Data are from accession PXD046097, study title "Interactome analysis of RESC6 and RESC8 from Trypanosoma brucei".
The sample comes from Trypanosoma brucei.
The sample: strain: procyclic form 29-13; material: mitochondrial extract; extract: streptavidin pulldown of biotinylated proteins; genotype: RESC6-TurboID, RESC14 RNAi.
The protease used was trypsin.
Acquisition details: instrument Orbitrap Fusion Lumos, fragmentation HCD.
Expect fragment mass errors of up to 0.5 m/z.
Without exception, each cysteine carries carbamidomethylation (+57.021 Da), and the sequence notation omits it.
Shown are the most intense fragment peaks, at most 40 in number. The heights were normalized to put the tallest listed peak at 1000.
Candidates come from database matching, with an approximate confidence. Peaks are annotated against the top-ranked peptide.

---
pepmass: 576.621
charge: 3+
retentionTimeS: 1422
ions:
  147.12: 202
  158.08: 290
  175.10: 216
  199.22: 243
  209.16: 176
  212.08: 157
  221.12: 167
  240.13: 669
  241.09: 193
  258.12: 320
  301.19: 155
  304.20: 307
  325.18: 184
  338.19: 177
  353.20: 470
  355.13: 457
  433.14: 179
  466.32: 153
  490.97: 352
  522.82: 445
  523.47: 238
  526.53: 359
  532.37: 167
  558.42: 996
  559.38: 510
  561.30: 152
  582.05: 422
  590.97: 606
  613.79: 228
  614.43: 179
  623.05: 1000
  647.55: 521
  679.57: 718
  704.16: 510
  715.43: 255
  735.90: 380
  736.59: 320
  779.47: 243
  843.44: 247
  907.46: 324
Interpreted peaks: {"175.10": "y1 +R", "304.20": "y2 +E", "433.14": "y3 +E", "561.30": "y4 +K", "779.47": "y6 +AM[Oxidation]", "907.46": "y7 +Q", "522.82": "y8(2+) +H", "558.42": "y9(2+) +A", "623.05": "y10(2+) +E", "679.57": "y11(2+) +I", "735.90": "y12(2+) +L", "490.97": "y12(3+)", "258.12": "b2 +EQ", "158.08": "y1-NH3", "240.13": "b2-H2O", "353.20": "b3-H2O", "466.32": "b4-H2O or b8-H2O(2+)"}
Matches:
1. EQLIEAHQAM[Oxidation]KEER 99%
PTMs: oxidation on M10 | Formula: C71H118N22O26S | Explained intensity: 52% | Backbone bonds with an ion: 11 of 13 | Species: Trypanosoma brucei | Neutral mass: 1726.841 Da | Order taken from the database: E1-Q2, A9-M10